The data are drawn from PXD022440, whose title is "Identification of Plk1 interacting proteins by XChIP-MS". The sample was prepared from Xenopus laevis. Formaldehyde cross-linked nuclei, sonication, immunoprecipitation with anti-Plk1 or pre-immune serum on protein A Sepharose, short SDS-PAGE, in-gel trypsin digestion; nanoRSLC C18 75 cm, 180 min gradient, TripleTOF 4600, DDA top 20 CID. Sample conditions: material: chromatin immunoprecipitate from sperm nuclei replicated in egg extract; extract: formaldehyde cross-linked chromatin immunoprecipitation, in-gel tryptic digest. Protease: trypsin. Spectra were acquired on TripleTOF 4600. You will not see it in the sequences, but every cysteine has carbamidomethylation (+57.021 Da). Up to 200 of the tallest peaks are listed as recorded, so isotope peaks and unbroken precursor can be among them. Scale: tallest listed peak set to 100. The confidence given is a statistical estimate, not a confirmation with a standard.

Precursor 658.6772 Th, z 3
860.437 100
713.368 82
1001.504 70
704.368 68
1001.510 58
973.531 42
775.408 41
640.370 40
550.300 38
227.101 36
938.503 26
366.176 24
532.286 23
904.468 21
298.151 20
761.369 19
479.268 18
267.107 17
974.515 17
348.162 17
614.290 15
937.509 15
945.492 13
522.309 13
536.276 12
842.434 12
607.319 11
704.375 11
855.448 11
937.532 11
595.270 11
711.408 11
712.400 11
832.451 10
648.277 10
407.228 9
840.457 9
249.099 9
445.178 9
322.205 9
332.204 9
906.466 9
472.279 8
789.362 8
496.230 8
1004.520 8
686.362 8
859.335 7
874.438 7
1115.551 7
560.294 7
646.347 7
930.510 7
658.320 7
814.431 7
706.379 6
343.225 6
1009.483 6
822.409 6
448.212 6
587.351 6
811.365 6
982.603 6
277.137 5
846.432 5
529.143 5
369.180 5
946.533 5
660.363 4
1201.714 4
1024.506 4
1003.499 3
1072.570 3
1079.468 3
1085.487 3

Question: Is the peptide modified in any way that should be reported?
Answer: Yes. Reportable: oxidation on M15.

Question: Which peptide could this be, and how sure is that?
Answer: EHVLAYFLPEAPAEM[Oxidation]LK
Reliability: almost certain, 99%

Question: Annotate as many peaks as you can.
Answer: 249.099 b2-H2O | 267.107 b2 | 348.162 b3-H2O | 366.176 b3 | 369.180 internal EAPA | 407.228 y3 | 445.178 internal PAEM[Oxidation] | 472.279 y4-CH4SO | 479.268 b4 | 522.309 a5 | 532.286 b5-H2O | 536.276 y4 | 550.300 b5 | 607.319 y5 | 640.370 y6-CH4SO | 686.362 y6-H2O | 704.368 y6 | 711.408 y7-CH4SO | 713.368 b6 | 775.408 y7 | 840.457 y8-CH4SO | 842.434 b7-H2O | 860.437 b7 | 904.468 y8 | 937.509 y9-CH4SO | 973.531 b8 | 1001.504 y9

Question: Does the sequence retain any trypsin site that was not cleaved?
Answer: None.

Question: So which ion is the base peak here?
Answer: The ion at m/z 860.437 is b7, corresponding to the first 7 residues (EHVLAYF), charge 1+.

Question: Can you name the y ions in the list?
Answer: y3, y4, y5, y6, y7, y8 and y9.